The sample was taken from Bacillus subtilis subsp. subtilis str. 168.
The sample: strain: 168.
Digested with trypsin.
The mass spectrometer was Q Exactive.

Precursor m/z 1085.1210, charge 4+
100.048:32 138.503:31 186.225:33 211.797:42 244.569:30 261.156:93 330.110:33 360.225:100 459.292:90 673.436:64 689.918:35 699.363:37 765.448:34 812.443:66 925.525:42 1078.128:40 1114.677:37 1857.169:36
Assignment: ITNIQEILPVLEQVVQQGKPLLLIAEDVEGEALATLVVNK
Estimated probability: 60%
Alternatives: none close
Measured neutral mass: 4336.455 Da
Marked peaks: y3 (360.225), y2 (261.156), y4 (459.292), b7 (812.443), y6 (673.436), b8 (925.525), b6 (699.363), y11 (1114.677)